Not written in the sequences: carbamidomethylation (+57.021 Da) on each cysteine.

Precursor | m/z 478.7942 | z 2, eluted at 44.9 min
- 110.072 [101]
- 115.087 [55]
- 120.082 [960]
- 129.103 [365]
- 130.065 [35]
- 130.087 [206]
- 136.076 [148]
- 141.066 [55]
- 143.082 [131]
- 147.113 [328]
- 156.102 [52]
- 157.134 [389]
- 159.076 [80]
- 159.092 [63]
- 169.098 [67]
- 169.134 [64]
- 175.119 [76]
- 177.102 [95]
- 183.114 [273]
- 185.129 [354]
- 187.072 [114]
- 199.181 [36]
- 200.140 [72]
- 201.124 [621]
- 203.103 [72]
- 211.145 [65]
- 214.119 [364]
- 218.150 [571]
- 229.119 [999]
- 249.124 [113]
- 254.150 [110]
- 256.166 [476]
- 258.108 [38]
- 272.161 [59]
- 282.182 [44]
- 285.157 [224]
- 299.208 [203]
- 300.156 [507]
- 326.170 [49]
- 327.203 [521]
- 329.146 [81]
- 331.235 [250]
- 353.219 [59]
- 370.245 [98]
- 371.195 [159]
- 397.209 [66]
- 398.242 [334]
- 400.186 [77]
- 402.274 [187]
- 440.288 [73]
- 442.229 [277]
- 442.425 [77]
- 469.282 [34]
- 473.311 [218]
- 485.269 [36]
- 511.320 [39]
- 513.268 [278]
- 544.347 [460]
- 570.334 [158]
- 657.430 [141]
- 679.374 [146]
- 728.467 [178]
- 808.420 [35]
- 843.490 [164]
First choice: IDALAAAIAK (99%)
Molecular formula: C43H77N11O13
Explained intensity: 54%
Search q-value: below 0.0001
Observed mass: 955.574 Da
Residues whose order the peaks leave open: none
Fragment matches:
- 110.072 [101] "unknown"
- 115.087 [55] "unknown"
- 120.082 [960] "unknown"
- 129.103 [365] "y1-18"
- 130.065 [35] "unknown"
- 130.087 [206] "y1-17"
- 136.076 [148] "unknown"
- 141.066 [55] "unknown"
- 143.082 [131] "unknown"
- 147.113 [328] "y1"
- 156.102 [52] "unknown"
- 157.134 [389] "unknown"
- 159.076 [80] "unknown"
- 159.092 [63] "unknown"
- 169.098 [67] "unknown"
- 169.134 [64] "unknown"
- 175.119 [76] "unknown"
- 177.102 [95] "unknown"
- 183.114 [273] "unknown"
- 185.129 [354] "unknown"
- 187.072 [114] "unknown"
- 199.181 [36] "unknown"
- 200.140 [72] "y2-18"
- 201.124 [621] "a2"
- 203.103 [72] "unknown"
- 211.145 [65] "unknown"
- 214.119 [364] "internal-AAA"
- 218.150 [571] "y2"
- 229.119 [999] "b2"
- 249.124 [113] "unknown"
- 254.150 [110] "unknown"
- 256.166 [476] "internal-ALA"
- 258.108 [38] "unknown"
- 272.161 [59] "a3"
- 282.182 [44] "unknown"
- 285.157 [224] "unknown"
- 299.208 [203] "unknown"
- 300.156 [507] "b3"
- 326.170 [49] "unknown"
- 327.203 [521] "internal-ALAA"
- 329.146 [81] "unknown"
- 331.235 [250] "y3"
- 353.219 [59] "unknown"
- 370.245 [98] "unknown"
- 371.195 [159] "internal-DALA"
- 397.209 [66] "unknown"
- 398.242 [334] "unknown"
- 400.186 [77] "unknown"
- 402.274 [187] "y4"
- 440.288 [73] "unknown"
- 442.229 [277] "unknown"
- 442.425 [77] "unknown"
- 469.282 [34] "unknown"
- 473.311 [218] "y5"
- 485.269 [36] "unknown"
- 511.320 [39] "unknown"
- 513.268 [278] "unknown"
- 544.347 [460] "y6"
- 570.334 [158] "unknown"
- 657.430 [141] "y7"
- 679.374 [146] "unknown"
- 728.467 [178] "y8"
- 808.420 [35] "unknown"
- 843.490 [164] "y9"

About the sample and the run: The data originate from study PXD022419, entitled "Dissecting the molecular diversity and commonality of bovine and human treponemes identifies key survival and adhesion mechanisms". Recorded for this sample: material: cell pellet. Protease: trypsin. Tandem mass spectra were obtained on Q Exactive.